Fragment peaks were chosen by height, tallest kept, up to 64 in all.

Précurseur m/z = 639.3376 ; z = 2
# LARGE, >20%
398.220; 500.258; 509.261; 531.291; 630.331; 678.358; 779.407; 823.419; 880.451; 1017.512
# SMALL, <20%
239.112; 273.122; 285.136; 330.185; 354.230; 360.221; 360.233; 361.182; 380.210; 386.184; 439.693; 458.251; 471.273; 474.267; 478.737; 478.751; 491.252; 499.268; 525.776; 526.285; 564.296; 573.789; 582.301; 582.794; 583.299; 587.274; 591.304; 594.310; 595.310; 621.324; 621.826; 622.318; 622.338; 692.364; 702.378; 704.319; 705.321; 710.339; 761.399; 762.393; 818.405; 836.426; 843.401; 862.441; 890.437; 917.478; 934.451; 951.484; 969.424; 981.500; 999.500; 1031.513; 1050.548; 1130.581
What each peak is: 880.451 -> y8, 509.261 -> y9++, 779.407 -> y7, 500.258 -> y9-H2O++, 630.331 -> p-H2O++, 398.220 -> b3, 678.358 -> y6, 531.291 -> y5, 1017.512 -> y9, 583.299 -> y10++ isotope, 573.789 -> y10-H2O++, 582.794 -> y10++, 862.441 -> y8-H2O, 499.268 -> b4, 380.210 -> b3-H2O, 582.301 -> b5-H2O, 386.184 -> int(FHT), 999.500 -> y9-H2O, 285.136 -> int(FH), 474.267 -> y4, 361.182 -> y3, 761.399 -> y7-H2O, 273.122 -> y2-NH3, 471.273 -> a4
Likeliest peptide: IFHTTFGLADR (65%) or LFHTTFGLADR (30%)
Neutral mass: 1276.661 Da

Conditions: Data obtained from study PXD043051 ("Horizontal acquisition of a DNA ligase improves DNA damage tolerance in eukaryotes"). The biological source of the sample is Adineta vaga. Enzyme: trypsin. The peptides were measured on timsTOF Pro.